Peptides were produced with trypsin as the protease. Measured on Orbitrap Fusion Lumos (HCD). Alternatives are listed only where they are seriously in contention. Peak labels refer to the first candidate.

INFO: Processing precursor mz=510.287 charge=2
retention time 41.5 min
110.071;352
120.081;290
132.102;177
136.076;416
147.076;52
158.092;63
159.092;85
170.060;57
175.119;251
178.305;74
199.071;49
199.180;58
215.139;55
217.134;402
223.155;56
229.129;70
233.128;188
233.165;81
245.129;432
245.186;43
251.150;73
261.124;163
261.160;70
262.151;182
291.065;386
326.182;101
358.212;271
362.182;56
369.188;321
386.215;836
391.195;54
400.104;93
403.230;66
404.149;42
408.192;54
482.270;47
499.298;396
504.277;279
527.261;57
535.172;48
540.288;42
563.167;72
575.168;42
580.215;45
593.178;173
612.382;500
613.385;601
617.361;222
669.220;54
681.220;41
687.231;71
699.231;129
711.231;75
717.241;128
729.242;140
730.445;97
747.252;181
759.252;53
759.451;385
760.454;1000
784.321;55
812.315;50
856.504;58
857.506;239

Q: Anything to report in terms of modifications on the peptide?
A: None.

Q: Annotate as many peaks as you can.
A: 120.08 imm. F, 136.08 imm. Y, 158.09 y1-NH3, 175.12 y1, 233.13 a2, 261.12 b2, 358.21 int(PFL), 369.19 y4-NH3, 386.22 y4, 408.19 b3, 482.27 y5-NH3, 499.30 y5, 612.38 y6, 759.45 y7, 856.50 y8

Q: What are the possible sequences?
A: YPFLLPGGR
Conf.: 0.99

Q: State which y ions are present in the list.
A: y1, y4, y5, y6, y7 and y8.

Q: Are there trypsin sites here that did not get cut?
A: Count: 0.